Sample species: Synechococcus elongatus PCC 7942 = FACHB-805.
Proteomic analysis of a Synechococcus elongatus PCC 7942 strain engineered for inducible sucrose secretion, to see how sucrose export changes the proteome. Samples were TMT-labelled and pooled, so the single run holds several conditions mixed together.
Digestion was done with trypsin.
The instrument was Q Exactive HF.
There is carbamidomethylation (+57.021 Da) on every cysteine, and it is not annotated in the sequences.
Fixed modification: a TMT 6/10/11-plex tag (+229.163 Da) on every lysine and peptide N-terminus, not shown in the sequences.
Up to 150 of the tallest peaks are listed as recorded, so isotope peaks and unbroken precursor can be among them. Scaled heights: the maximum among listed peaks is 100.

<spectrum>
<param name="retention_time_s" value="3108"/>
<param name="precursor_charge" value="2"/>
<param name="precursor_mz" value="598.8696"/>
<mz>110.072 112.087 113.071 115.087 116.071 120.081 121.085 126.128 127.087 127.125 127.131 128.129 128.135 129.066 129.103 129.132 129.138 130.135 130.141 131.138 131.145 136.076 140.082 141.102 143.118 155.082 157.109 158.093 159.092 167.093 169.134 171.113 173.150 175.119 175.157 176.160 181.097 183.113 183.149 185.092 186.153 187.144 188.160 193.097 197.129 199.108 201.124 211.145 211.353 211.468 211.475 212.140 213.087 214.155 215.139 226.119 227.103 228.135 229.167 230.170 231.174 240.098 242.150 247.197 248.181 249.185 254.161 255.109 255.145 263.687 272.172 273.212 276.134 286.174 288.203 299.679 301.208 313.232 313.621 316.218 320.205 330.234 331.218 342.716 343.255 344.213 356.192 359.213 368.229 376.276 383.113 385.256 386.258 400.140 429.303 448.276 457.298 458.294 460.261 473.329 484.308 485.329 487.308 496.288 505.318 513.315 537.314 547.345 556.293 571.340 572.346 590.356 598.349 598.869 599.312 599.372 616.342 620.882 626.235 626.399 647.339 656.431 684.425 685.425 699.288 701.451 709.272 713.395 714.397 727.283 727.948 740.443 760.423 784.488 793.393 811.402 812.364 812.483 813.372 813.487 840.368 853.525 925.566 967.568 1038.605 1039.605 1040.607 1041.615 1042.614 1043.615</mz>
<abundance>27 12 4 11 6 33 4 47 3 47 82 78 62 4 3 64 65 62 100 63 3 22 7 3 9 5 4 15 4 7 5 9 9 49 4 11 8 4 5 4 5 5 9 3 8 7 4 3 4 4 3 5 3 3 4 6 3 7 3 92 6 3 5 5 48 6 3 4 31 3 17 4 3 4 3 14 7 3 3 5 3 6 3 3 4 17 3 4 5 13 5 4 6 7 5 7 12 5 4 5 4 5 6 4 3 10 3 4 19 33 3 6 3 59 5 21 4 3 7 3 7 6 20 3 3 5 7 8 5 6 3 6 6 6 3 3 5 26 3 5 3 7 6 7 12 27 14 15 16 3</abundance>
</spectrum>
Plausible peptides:
1. NLNLQLPR: 0.99
Elemental formula: C50[13C]4H94N15[15N]O14; Theoretical neutral mass: 1195.7240 Da; Bonds covered: 7 of 7; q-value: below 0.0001; From protein: C-type lysozyme inhibitor domain-containing protein (Synpcc7942_2095, Q31LE4); Taxon: Synechococcus elongatus; Precursor neutral mass: 1195.725 Da
Peaks accounted for:
* 175.119 = y1
* 272.172 = y2
* 385.256 = y3
* 513.315 = y4
* 626.399 = y5
* 740.443 = y6
* 853.525 = y7
* 344.213 = b1
* 457.298 = b2
* 571.340 = b3
* 684.425 = b4
* 812.483 = b5
* 925.566 = b6
* 157.109 = y1-H2O
* 158.093 = y1-NH3
* 254.161 = y2-H2O
* 255.145 = y2-NH3
* 368.229 = y3-NH3
* 496.288 = y4-NH3
* 316.218 = a1
* 429.303 = a2
* 656.431 = a4
* 784.488 = a5
* 590.356 = p-NH3++
* 598.869 = p++
* 356.192 = NLQ internal
* 112.087 = Imm-R-NH3
* 230.170 = tag ion
* 126.128 = reporter ion
* 127.125 = reporter ion
* 127.131 = reporter ion
* 128.129 = reporter ion
* 128.135 = reporter ion
* 129.132 = reporter ion
* 129.138 = reporter ion
* 130.135 = reporter ion
* 130.141 = reporter ion
* 131.138 = reporter ion
* 131.145 = reporter ion
* 231.174 = tag ion iso1
* 572.346 = b3 iso1
* 599.372 = p++ iso1
* 685.425 = b4 iso1
* 813.487 = b5 iso1